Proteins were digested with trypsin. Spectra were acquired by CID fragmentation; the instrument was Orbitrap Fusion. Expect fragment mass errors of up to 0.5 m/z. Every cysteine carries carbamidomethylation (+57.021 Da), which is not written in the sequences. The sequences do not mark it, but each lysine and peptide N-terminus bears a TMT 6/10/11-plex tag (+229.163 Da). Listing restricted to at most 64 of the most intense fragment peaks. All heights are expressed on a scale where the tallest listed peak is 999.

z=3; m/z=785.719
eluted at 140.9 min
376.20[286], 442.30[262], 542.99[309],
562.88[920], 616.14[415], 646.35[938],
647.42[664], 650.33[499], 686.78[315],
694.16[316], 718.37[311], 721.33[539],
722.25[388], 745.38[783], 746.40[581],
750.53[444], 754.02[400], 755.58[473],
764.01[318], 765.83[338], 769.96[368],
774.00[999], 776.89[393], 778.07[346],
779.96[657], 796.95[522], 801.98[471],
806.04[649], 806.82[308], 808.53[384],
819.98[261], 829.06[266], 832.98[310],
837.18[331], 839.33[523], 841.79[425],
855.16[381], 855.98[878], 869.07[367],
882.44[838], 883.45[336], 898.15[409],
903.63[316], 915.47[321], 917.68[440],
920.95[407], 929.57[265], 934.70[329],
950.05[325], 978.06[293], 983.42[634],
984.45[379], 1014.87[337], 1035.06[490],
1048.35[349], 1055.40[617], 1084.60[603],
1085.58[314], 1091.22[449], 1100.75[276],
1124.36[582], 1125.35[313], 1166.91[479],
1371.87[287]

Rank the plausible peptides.
YEQACNEFTTHVMNLLR (99%)

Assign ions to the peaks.
646.35 → y5
882.44 → y7
745.38 → y6
779.96 → p-H2O³⁺
806.04 → b11²⁺
983.42 → y8
1084.60 → y9
1124.36 → b7
721.33 → b4
650.33 → b3
1091.22 → b16²⁺
917.68 → y15²⁺
616.14 → y10²⁺
920.95 → b13²⁺
984.45 → y8 iso1
883.45 → y7 iso1
686.78 → b9²⁺
1085.58 → y9 iso1
1125.35 → b7 iso1
542.99 → y9²⁺
978.06 → b14²⁺